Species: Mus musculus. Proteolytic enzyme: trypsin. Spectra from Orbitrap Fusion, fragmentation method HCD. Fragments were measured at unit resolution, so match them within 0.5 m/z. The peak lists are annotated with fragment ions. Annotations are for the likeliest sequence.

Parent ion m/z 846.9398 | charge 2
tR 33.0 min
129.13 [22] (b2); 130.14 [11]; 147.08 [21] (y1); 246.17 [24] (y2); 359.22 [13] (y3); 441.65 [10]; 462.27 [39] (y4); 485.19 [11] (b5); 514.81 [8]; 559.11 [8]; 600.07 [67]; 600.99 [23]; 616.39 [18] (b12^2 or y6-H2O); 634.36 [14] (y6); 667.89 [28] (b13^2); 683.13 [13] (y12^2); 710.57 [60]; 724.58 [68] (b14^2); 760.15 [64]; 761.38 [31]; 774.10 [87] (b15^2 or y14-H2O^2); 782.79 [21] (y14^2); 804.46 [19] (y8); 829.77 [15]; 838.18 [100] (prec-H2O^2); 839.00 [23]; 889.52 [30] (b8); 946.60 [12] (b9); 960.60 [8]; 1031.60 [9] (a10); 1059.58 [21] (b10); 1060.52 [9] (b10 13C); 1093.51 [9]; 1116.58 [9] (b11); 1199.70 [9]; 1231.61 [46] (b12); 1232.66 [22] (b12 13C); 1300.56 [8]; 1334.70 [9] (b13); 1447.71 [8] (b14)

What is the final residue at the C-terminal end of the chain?
Lysine, K.

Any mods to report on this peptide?
Negative.

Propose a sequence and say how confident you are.
1. AGAEREFKGLGDCLVK - confident

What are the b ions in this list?
b2, b5, b8, b9, b10, b11, b12, b13 and b14.

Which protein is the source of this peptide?
ADP/ATP translocase 2 (Slc25a5, P51881), residues 148 to 163.

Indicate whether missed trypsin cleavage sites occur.
Yes, 2; the enzyme did not cut after R5 and K8.

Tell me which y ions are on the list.
y1, y2, y3, y4, y6, y8, y12 and y14.